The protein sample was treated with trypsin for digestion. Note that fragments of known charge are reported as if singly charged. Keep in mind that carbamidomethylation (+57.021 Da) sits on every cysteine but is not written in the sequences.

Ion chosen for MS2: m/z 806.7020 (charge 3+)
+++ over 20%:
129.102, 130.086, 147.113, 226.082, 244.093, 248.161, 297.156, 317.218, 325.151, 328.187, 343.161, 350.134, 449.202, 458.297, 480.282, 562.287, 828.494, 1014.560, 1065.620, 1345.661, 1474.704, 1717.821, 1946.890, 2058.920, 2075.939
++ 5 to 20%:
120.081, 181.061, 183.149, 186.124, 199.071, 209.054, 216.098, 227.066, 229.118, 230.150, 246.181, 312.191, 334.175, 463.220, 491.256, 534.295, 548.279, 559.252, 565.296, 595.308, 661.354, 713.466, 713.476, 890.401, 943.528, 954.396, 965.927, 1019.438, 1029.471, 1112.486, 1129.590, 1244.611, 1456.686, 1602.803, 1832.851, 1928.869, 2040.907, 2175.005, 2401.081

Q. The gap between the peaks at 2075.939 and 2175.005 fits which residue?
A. The separation is 99.066, consistent with valine (V) at residue mass 99.068.

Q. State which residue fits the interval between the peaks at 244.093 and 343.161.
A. The observed gap, 99.068, agrees with the residue mass of valine (V), 99.068.

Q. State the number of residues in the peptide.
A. 21 residues in total.

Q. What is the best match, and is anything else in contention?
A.
- ENVENDDKETDDADDRVPLTK, firm

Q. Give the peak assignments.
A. y1 (147.113), y2 (248.161), y4 (458.297), y6 (713.466), y7 (828.494), y8 (943.528), y9 (1014.560), y10 (1129.590), y10^2+ (565.296), y11 (1244.611), y12 (1345.661), y13 (1474.704), y14 (1602.803), y15 (1717.821), y16 (1832.851), y17 (1946.890), y18 (2075.939), y19 (2175.005), b2 (244.093), b3 (343.161), y1-H2O (129.102), y1-NH3 (130.086), y2-H2O (230.150), y13-H2O (1456.686), y17-H2O (1928.869), y18-NH3 (2058.920), y18-H2O^2+ (1029.471), b2-H2O (226.082), b2-NH3 (227.066), b3-H2O (325.151), a2 (216.098), int VE (229.118), int PLT (312.191)

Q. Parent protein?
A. SFRICE_014714 (SFRICE_014714, A0A2H1WMC9, Spodoptera frugiperda), residues 137 to 157 (not unique: other genes encoding it, 1).

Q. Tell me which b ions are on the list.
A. b2 and b3.